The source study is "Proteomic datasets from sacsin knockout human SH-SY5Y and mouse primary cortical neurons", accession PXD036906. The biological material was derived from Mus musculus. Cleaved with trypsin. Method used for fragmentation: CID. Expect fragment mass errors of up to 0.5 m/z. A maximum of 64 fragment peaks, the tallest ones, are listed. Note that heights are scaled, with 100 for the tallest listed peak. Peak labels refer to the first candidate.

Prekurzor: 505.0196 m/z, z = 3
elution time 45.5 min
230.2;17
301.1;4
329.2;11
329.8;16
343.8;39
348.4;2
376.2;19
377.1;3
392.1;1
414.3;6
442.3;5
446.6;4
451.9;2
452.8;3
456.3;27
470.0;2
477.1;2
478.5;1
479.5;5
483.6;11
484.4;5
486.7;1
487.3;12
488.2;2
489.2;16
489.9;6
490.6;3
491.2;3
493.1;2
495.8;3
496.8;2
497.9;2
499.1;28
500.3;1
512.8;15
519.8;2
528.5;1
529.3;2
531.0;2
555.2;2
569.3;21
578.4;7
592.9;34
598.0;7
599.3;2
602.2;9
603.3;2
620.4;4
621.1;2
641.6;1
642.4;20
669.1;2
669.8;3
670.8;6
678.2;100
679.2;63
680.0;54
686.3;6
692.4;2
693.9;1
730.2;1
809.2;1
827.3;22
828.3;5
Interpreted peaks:
- y1 +K[TMT6plex], 376.2
- y2 +L, 489.2
- y3 +L, 602.2
- y5 +PQ, 827.3
- y5^2+, 414.3
- y6^2+ +K[TMT6plex], 592.9
- b1 +[TMT6plex]-V, 329.2
- b2 +K[TMT6plex], 686.3
- b2^2+, 343.8
- b4^2+ +PQ, 456.3
- b5^2+ +L, 512.8
- b6^2+ +L, 569.3
- a1, 301.1
- precursor-18^3+, 499.1
- y1 13C, 377.1
- y3 13C, 603.3
- y5 13C, 828.3
Best match: [TMT6plex]-VK[TMT6plex]PQLLK[TMT6plex] 95%
Elemental formula: C63[13C]12H132N13[15N]3O15; Matched intensity: 40%; From protein: Ryanodine receptor 2 (Ryr2, E9Q401); Species: Mus musculus; Stretches of unproven order: P3-Q4